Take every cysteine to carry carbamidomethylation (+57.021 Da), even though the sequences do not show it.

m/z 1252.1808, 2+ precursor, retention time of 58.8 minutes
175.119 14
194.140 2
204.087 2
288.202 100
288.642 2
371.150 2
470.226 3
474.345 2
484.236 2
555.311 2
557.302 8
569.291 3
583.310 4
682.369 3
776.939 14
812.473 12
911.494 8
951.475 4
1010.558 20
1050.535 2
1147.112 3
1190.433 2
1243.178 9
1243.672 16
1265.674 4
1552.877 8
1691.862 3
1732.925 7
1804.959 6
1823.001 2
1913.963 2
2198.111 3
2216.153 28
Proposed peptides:
  IPASDVVPGDVVVLGTGDRVPGDIR (confidence 90%)
Mods: none
Chemical formula: C109H183N31O36
Precursor error: +1.1 ppm
Matched intensity: 92%
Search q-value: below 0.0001
Species: Phaeodactylum tricornutum
Neutral mass: 2502.347 Da
Peak assignments: 175.12 y_1 | 288.20 y_2 | 470.23 internal-PASDV | 484.24 b_5 | 555.31 a_6 | 557.30 y_5 | 569.29 internal-PASDVV | 583.31 b_6 | 682.37 b_7 | 776.94 y_15²⁺ | 812.47 y_7 | 911.49 y_18²⁺ | 951.48 b_10 | 1010.56 y_20²⁺ | 1050.54 b_11 | 1147.11 y_23²⁺ | 1243.18 precursor-H2O²⁺ | 1243.67 precursor-NH3²⁺ | 1552.88 y_15 | 1691.86 b_18 | 1804.96 y_18-NH3 | 2198.11 b_23-H2O | 2216.15 b_23

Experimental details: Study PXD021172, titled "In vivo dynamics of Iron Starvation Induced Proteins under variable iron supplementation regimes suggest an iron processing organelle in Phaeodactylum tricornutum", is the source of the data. The sample is from Phaeodactylum tricornutum. Conditions of this sample: material: cells. Proteolytic enzyme: trypsin. Mass spectrometer used: Q Exactive Plus.